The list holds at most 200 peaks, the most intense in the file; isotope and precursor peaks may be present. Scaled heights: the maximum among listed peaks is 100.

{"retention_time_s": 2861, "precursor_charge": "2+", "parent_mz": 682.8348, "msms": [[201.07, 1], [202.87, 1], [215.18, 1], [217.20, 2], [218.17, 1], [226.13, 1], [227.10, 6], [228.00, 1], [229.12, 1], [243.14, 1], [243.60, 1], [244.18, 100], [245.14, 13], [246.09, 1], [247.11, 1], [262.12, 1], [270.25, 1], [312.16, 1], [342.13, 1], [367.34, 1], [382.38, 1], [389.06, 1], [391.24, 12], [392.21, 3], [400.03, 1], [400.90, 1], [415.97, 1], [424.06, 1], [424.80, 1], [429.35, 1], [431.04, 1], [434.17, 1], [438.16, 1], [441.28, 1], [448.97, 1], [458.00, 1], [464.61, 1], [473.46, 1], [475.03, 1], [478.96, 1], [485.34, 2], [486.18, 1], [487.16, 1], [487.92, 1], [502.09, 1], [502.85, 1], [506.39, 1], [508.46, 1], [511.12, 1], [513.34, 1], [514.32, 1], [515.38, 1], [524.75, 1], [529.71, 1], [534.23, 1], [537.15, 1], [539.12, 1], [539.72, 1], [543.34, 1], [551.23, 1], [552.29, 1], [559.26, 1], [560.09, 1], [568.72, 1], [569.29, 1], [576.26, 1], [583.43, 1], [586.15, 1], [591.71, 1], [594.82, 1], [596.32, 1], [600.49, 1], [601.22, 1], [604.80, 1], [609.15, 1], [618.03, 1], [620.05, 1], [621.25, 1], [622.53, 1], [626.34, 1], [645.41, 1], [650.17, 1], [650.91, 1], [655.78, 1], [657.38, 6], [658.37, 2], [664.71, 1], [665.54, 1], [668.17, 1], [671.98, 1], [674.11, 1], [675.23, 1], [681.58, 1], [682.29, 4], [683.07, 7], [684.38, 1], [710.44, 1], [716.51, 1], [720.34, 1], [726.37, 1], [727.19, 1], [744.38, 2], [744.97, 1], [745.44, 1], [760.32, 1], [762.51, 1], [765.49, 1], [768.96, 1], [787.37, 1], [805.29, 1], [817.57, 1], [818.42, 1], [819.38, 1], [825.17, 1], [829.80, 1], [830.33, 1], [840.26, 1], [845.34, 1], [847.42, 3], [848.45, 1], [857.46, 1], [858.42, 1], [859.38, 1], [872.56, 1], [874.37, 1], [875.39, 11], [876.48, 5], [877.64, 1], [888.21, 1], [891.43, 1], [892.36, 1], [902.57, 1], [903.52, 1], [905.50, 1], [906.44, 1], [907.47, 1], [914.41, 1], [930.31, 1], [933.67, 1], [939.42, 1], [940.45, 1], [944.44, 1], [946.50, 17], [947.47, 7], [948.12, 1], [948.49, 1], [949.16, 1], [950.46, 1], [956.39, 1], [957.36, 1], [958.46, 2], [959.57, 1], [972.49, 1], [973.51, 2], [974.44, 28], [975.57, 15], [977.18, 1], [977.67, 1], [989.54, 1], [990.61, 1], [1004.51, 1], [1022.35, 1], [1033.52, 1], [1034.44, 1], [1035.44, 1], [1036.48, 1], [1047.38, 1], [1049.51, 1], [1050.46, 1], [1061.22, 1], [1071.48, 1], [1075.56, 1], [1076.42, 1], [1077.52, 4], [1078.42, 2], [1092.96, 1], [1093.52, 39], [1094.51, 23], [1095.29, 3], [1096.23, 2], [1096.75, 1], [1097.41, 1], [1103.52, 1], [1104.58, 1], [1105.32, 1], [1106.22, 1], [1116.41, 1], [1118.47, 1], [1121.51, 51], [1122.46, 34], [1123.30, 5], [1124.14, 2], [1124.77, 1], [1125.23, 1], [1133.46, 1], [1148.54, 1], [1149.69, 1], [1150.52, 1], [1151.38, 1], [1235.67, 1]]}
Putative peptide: TLNRGDSMVFPQ - 99%
Modified residues: none
Elemental formula: C58H93N17O19S
Calculated mass: 1363.6554 Da
Bond coverage: 5 of 11
Measured neutral mass: 1363.655 Da
Termini: one end was not made by the enzyme
Order not fixed by the main ion series: T1-D6, P11-Q12
Assigned peaks: y2-NH3 = 227.10; y2 = 244.18; y3 = 391.24; y3 M+1 = 392.21; b6 = 657.38; b6 M+1 = 658.37; b7 = 744.38; a8 = 847.42; b8 = 875.39; b8 M+1 = 876.48; a9 = 946.50; b9 = 974.44; b9 M+1 = 975.57; a10 = 1093.52; b10 = 1121.51; b10 M+1 = 1122.46

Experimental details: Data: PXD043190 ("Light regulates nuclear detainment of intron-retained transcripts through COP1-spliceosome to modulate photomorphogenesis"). Species: Arabidopsis thaliana. Conditions of this sample: genotype: DCS6 overexpression (YFP tag); treatment: immunoprecipitation bait DCS6 (YFP tag). The digestion used trypsin. Precursors were fragmented using HCD; instrument: Orbitrap Fusion. Fragments were measured at unit resolution, so match them within 0.5 m/z.